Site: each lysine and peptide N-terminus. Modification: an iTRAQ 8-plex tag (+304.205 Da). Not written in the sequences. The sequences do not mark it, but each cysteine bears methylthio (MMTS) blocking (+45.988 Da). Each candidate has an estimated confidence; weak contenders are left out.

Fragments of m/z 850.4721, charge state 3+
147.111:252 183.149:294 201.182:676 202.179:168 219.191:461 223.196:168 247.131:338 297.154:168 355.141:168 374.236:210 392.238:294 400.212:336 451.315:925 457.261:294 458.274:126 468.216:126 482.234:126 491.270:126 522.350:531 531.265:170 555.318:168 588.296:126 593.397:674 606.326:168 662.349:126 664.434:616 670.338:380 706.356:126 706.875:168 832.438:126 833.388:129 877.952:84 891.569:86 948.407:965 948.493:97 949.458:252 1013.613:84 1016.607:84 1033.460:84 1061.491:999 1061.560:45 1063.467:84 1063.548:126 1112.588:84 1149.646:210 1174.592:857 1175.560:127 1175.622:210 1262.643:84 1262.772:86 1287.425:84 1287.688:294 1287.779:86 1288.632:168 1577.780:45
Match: SYDYDLIIIGGGSGGLAAAK (very high)
Formula: C101[13C]14H185N27[15N]2O35
Precursor mass error: -2.1 ppm
Matched intensity: 51%
Bonds covered: 14 of 19
Measured neutral mass: 2548.394 Da
Ion assignments: 392.238 b1; 451.315 y1; 522.350 y2; 555.318 b2; 593.397 y3; 664.434 y4; 670.338 b3; 833.388 b4; 891.569 y7; 948.407 b5; 1061.491 b6; 1149.646 y11; 1174.592 b7; 1287.688 b8

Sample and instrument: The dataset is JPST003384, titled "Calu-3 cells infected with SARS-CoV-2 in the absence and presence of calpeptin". The sample under study is from Homo sapiens. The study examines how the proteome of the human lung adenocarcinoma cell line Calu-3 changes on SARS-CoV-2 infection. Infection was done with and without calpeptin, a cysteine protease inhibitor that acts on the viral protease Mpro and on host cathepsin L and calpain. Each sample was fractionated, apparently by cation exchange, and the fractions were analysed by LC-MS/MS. The sample: strain: Calu-3; material: cells. Digestion was done with trypsin. Data acquired on TripleTOF 5600.